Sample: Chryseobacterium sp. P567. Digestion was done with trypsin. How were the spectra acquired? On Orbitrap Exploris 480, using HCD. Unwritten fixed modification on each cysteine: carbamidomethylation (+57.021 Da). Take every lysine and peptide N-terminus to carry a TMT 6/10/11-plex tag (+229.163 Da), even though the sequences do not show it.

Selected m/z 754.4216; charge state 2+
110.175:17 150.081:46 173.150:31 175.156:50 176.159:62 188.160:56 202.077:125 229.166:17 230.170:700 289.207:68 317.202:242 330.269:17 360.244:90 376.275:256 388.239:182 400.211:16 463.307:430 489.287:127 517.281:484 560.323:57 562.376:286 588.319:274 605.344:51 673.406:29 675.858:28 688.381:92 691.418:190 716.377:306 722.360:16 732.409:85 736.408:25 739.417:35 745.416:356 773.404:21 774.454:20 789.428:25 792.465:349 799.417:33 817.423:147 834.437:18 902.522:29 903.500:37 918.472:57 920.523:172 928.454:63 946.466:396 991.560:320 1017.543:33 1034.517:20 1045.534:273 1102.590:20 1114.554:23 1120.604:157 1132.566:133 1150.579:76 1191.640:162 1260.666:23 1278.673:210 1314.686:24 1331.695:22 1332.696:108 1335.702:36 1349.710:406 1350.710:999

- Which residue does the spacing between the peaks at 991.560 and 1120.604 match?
  Gap: 129.044 | Match: glutamate (E) | Residue mass: 129.043

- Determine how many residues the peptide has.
  10 residues.

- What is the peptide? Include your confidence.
    SAEAQTEVSK | 99%

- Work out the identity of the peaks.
  whole tag at 230.17; a1 at 289.21; b1 at 317.20; a2 at 360.24; y1 at 376.28; b2 at 388.24; y2 at 463.31; a3 at 489.29; b3 at 517.28; a4 at 560.32; y3 at 562.38; b4 at 588.32; y4-H2O at 673.41; a5 at 688.38; y4 at 691.42; b5 at 716.38; precursor-H2O 2+ at 745.42; y5-H2O at 774.45; a6 at 789.43; y5 at 792.47; b6-H2O at 799.42; b6 at 817.42; y6-NH3 at 903.50; a7 at 918.47; y6 at 920.52; b7-H2O at 928.45; b7 at 946.47; y7 at 991.56; a8 at 1017.54; b8 at 1045.53; y8-H2O at 1102.59; b9-H2O at 1114.55; y8 at 1120.60; b9 at 1132.57; y9 at 1191.64

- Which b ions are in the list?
  b1, b2, b3, b4, b5, b6, b7, b8 and b9.

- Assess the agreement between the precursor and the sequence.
  The error is -0.6 ppm, given a calculated m/z of 754.4220.

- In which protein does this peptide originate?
  TolC family protein (EG352_15150, A0A5R9PW87, Chryseobacterium indologenes), residues 261 to 270; the same sequence is also encoded elsewhere (other genes: 1).